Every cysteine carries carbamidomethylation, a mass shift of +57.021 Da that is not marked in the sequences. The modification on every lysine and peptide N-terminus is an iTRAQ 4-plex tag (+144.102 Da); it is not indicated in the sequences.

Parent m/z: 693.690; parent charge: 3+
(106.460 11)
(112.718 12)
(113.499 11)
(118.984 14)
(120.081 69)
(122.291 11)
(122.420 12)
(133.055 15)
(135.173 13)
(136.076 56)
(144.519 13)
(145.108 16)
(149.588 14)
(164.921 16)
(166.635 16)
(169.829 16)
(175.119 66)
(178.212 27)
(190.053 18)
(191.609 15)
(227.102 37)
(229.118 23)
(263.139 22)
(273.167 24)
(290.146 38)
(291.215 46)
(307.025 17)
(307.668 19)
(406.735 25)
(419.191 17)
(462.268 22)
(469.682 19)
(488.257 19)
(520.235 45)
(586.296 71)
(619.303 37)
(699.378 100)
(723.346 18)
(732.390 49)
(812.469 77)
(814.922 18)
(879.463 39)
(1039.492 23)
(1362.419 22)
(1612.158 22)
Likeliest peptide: QPTDIILDCFLVTEDR
Probability: 0.99
Mods: only the fixed ones; Chemical formula: C88[13C]3H147N22[15N]O30S; Explained intensity: 54%; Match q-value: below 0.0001; Order not shown by the fragments: P2-D4, L7-D8
Fragment assignments:
ion	m/z
imm F	120.081
tag ion	145.108
y1	175.119
DI internal	229.118
b1	273.167
y2	290.146
y3	419.191
y4	520.235
b4	586.296
y5	619.303
b5	699.378
y6	732.390
b6	812.469
y7	879.463
y8	1039.492

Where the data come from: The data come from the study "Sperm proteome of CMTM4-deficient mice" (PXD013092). Sampled organism(s): Mus musculus. Recorded for this sample: material: sperm; itraq mix: Cmtm4 knockout and wild type. The peptides result from digestion with trypsin. Mass spectrometer: Q Exactive.